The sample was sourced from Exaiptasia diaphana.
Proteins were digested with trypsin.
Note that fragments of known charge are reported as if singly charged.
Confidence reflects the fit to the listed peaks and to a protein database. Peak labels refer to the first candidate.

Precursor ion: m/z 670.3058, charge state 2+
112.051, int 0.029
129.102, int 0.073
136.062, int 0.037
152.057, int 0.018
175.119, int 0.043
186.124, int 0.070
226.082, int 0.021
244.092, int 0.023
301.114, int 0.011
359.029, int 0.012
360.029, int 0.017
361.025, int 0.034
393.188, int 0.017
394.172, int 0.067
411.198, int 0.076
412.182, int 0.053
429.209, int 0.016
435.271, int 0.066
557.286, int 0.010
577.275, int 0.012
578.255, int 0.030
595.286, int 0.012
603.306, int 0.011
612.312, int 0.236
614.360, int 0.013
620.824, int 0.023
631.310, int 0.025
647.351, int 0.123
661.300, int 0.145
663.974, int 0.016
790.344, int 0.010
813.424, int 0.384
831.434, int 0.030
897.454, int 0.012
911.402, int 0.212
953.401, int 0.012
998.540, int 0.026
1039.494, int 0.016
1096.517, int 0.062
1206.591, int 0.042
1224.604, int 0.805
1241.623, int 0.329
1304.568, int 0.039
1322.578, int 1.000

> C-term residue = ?
Arginine (R).

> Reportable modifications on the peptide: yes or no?
Yes, phosphorylation on S6.

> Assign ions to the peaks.
m/z 175.119: y1 +R
m/z 435.271: y3 +FL
m/z 647.351: y5 +PD
m/z 911.402: y7 +PS(ph)
m/z 1039.494: y8 +K
m/z 1096.517: y9 +G
m/z 244.092: b2 +QD
m/z 301.114: b3 +G
m/z 429.209: b4 +K
m/z 813.424: y7-H3PO4
m/z 998.540: y9-H3PO4
m/z 557.286: y10-H3PO4^2
m/z 226.082: b2-H2O
m/z 411.198: b4-H2O
m/z 412.182: b4-NH3
m/z 595.286: b6-H3PO4
m/z 661.300: parent-H2O^2

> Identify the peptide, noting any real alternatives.
QDGKPS(ph)PDFLR [confident]

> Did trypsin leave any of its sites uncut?
None were missed.